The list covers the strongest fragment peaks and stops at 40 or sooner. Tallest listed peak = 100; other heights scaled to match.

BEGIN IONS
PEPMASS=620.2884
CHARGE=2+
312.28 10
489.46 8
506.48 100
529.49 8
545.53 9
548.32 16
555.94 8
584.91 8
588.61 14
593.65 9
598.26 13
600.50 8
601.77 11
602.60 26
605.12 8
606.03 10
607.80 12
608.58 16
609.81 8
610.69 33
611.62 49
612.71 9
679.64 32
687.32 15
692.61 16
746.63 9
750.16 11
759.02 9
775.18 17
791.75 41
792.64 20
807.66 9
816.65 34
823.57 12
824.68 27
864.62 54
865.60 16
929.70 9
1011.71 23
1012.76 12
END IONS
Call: DIM(ox)GDFQELR, probability 99%
PTMs: oxidation on M3 | Calculated monoisotopic mass: 1238.5601 Da | Error: +1.7 ppm | Intensity explained: 41% | Backbone bonds with an ion: 6 of 9 | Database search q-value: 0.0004 | Precursor neutral mass: 1238.562 Da
Explained peaks: [(506.48, "y8++"), (545.53, "y4"), (548.32, "b5"), (611.62, "parent-H2O++"), (692.61, "y5"), (807.66, "y6"), (823.57, "b7"), (864.62, "y7"), (865.60, "y7 iso1"), (1011.71, "y8"), (1012.76, "y8 iso1")]

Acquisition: Origin (species): Selaginella moellendorffii. Experimental condition: run type: fraction series; material: green tissue; extract: native protein extract, size exclusion chromatography; fraction: SEC fraction 05. Protein digestion was performed with trypsin. Measured on Orbitrap Fusion Lumos. Fragment tolerance: 0.5 m/z.